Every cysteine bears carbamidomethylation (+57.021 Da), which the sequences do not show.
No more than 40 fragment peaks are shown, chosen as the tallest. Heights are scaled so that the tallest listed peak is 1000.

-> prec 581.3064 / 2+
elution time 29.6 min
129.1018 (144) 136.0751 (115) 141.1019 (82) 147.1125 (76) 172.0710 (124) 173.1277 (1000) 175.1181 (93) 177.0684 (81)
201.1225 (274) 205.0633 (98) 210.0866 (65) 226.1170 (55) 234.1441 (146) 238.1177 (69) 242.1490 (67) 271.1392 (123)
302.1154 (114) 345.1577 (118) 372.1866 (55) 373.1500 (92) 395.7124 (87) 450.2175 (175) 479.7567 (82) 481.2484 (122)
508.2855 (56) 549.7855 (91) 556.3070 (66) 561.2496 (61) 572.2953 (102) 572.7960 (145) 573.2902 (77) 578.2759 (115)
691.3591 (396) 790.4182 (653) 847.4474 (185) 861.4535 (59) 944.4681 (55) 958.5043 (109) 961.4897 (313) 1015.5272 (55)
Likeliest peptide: SLNGVLQSESK, near certain
PTMs: none
Chemical formula: C48H84N14O19
Matched intensity: 60%
From protein: Chromatin-remodeling ATPase INO80 (INO80, Q9ULG1)
Neutral mass: 1160.598 Da
Termini: one end was not made by the enzyme
Order not fixed by the main ion series: S1-L2, S8-E9
Ions assigned:
129.1018	y1-H2O
147.1125	y1
172.0710	int(NG)
173.1277	a2
201.1225	b2
234.1441	y2
242.1490	int(LQ)
271.1392	int(NGV)
372.1866	b4
450.2175	y4
481.2484	y9 2+
561.2496	y5-NH3
572.7960	prec-NH3 2+
578.2759	y5
691.3591	y6
847.4474	y8
944.4681	y9-NH3
961.4897	y9

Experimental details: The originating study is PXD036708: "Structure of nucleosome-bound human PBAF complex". Sample from Homo sapiens. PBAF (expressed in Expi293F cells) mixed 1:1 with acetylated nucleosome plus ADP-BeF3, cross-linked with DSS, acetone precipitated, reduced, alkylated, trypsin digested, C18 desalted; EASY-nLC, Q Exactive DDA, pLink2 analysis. The sample: strain: Expi293F; material: purified recombinant PBAF complex bound to acetylated nucleosome; treatment: DSS cross-linking with ADP-BeF3. The peptides result from digestion with trypsin. Instrument used: Q Exactive. Fragmentation used: HCD.